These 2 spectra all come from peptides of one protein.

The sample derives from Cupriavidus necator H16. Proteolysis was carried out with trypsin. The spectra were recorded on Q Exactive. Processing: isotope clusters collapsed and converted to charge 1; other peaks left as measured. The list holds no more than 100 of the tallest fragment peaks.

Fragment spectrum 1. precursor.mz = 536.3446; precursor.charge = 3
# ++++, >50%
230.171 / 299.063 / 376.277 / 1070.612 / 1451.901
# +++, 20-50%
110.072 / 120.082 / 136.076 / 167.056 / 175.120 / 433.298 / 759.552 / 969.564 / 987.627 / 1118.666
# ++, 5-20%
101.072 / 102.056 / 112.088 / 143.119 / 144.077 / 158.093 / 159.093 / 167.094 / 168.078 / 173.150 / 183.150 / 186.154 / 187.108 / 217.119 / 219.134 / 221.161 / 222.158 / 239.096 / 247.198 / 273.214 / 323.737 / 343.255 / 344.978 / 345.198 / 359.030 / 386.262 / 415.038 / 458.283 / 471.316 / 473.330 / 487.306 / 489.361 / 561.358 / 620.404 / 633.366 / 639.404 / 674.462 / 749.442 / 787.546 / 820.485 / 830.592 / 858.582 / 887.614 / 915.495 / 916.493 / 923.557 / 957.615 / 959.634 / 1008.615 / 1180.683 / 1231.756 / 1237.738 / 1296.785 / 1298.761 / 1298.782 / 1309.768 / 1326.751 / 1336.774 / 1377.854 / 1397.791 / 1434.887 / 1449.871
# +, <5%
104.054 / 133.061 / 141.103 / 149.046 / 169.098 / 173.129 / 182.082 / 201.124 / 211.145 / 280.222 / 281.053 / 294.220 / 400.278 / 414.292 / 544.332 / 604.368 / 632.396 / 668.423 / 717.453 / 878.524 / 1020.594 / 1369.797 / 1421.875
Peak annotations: 376.277 y(1); 489.361 y(2); 620.404 y(3); 749.442 y(4); 820.485 y(5); 1020.594 y(7); 294.220 b(1)++; 674.462 b(2); 787.546 b(3); 858.582 b(4); 987.627 b(5); 1118.666 b(6); 1231.756 b(7); 458.283 y(6)-H2O++; 759.552 a(3); 830.592 a(4); 959.634 a(5); 102.056 Imm-E; 104.054 Imm-M; 230.171 intact tag
Call: (+229.16)-K(+229.16)SLAEMIK(+229.16) (prob. 99%)

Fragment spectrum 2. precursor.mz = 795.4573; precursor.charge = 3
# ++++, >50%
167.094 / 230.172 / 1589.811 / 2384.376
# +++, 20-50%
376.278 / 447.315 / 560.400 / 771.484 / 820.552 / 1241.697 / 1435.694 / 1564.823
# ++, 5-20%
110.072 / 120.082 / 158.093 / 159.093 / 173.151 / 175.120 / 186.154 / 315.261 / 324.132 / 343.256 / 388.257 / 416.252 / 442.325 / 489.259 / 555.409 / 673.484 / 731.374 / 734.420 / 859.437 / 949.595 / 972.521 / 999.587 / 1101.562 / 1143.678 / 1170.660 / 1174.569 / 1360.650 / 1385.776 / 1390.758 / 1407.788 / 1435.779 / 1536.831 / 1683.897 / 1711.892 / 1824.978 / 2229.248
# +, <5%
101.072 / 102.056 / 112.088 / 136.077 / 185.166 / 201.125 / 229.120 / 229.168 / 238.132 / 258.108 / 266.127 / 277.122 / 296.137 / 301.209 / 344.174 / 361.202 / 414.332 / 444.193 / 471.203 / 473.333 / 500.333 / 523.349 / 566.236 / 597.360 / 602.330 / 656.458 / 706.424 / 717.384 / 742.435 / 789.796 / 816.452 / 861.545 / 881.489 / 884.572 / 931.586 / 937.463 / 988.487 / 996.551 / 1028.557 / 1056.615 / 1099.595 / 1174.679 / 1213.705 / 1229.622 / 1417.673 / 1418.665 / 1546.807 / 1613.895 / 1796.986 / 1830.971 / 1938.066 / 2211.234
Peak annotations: 376.278 y(1); 447.315 y(2); 560.400 y(3); 673.484 y(4); 820.552 y(5); 949.595 y(6); 1143.678 y(7); 1385.776 y(10); 1613.895 y(12); 343.256 b(1); 442.325 b(2); 555.409 b(3); 656.458 b(4); 771.484 b(5); 884.572 b(6); 999.587 b(7); 1056.615 b(8); 1170.660 b(9); 1241.697 b(10); 1435.779 b(11); 1564.823 b(12); 1711.892 b(13); 1824.978 b(14); 1938.066 b(15); 931.586 y(6)-H2O; 1546.807 b(12)-H2O; 315.261 a(1); 414.332 a(2); 1213.705 a(10); 1407.788 a(11); 1536.831 a(12); 1683.897 a(13); 1796.986 a(14); 2384.376 precursor; 201.125 int DL-CO; 229.120 int DL; 238.132 int AH(+57.02)-CO; 266.127 int AH(+57.02); 277.122 int EF; 296.137 int H(+57.02)E-CO; 324.132 int H(+57.02)E; 471.203 int H(+57.02)EF; 102.056 Imm-E; 110.072 Imm-H; 120.082 Imm-F; 230.172 intact tag
Call: (+229.16)-LVITDLDGNAH(+57.02)EFLIAK(+229.16) (prob. 90%)

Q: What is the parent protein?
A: DNA-directed RNA polymerase subunit beta' (rpoC, Q0K607).

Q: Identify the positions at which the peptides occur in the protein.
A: KSLAEMIK (326-333), LVITDLDGNAHEFLIAK (1182-1198).

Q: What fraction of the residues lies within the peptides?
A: 25 of 1415 residues; coverage 2%.